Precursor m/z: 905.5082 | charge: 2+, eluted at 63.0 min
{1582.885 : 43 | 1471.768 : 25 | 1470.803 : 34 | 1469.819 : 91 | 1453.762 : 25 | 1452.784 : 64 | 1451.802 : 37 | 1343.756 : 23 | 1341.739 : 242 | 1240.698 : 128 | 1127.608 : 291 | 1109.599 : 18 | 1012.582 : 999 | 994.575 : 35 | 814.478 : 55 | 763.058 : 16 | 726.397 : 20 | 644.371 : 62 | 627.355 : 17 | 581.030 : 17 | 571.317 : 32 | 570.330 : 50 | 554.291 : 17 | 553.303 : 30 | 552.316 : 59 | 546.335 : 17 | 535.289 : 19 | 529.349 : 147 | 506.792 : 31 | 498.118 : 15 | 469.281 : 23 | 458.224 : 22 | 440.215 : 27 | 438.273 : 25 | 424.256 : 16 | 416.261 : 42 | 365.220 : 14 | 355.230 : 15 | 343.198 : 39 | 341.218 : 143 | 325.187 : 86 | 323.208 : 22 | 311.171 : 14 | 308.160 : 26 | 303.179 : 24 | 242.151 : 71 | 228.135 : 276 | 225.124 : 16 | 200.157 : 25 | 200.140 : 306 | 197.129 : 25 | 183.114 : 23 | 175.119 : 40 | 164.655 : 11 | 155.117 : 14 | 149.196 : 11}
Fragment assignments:
| m/z | ion |
|---|---|
| 175.119 | y1 +R |
| 303.179 | y2 +Q |
| 416.261 | y3 +L |
| 529.349 | y4 +L |
| 644.371 | y5 +D |
| 814.478 | y7 +GI |
| 1012.582 | y9 +PT |
| 506.792 | y9++ |
| 1127.608 | y10 +D |
| 1240.698 | y11 +I |
| 1341.739 | y12 +T |
| 1469.819 | y13 +Q |
| 1582.885 | y14 +L |
| 228.135 | b2 +NI |
| 341.218 | b3 +L |
| 469.281 | b4 +Q |
| 570.330 | b5 +T |
| 627.355 | y5-NH3 |
| 994.575 | y9-H2O |
| 1109.599 | y10-H2O |
| 1451.802 | y13-H2O |
| 1452.784 | y13-NH3 |
| 726.397 | y13-H2O++ |
| 323.208 | b3-H2O |
| 552.316 | b5-H2O |
| 553.303 | b5-NH3 |
| 200.140 | a2 |
| 242.151 | internal-LQ |
| 325.187 | internal-LQT-H2O |
| 343.198 | internal-LQT |
| 458.224 | internal-QTID |
Proposed peptide: NILQTIDPTGIDLLQR [high]
PTMs: none
Calculated mass: 1808.9996 Da
Precursor error: +1.2 ppm
Matched intensity: 88%
Cleavages seen: 12 of 15
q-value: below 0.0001
Protein: Negative regulator of the PHO system (FUG_LOCUS541842, A0A2H3HR99)
Residues: 256-271
Measured neutral mass: 1809.002 Da
Stretches of unproven order: N1-I2, P8-T9, G10-I11

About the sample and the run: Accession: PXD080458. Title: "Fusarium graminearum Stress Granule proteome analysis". Organism: Fusarium graminearum. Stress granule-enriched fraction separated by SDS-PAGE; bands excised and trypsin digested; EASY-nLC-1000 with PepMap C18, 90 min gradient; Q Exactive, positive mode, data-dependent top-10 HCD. Conditions of this sample: extract: stress granule-enriched fraction. Protease for the digest: trypsin. Data acquired on Q Exactive.